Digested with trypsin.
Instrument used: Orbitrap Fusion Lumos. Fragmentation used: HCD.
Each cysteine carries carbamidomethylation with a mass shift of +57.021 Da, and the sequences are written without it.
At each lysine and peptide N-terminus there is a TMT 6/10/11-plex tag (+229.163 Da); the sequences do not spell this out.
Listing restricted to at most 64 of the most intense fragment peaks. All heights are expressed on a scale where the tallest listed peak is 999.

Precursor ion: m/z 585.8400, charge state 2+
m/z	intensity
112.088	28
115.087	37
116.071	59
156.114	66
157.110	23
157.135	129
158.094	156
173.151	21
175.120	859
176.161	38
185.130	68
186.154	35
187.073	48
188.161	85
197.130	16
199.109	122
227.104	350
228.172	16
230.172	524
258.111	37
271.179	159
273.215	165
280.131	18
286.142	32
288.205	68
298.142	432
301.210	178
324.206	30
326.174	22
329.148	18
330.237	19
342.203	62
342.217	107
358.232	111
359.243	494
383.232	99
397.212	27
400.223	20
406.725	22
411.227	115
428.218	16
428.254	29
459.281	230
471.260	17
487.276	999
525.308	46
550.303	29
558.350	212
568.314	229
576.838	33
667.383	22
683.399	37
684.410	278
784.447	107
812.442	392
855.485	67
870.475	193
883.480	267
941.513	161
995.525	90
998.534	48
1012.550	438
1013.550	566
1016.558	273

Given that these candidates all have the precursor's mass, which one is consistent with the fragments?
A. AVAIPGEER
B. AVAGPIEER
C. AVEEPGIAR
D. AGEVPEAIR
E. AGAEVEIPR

The answer is D, AGEVPEAIR.

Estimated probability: 99%
Explained peaks:
175.120,y1
288.205,y2
359.243,y3
684.410,y6
870.475,y8
301.210,b1
358.232,b2
487.276,b3
683.399,b5
812.442,b6
883.480,b7
157.110,y1-18
158.094,y1-17
271.179,y2-17
342.217,y3-17
471.260,y4-17
568.314,y5-17
667.383,y6-17
273.215,a1
330.237,a2
459.281,a3
784.447,a6
855.485,a7
576.838,precursor-18^2
157.135,int. AI-28
185.130,int. AI
187.073,int. GE
197.130,int. VP
199.109,int. PE-28
227.104,int. PE
280.131,int. PEA-18
286.142,int. GEV
298.142,int. PEA
326.174,int. EVP
397.212,int. VPEA
411.227,int. PEAI
112.088,imm(R-17)
230.172,tag ion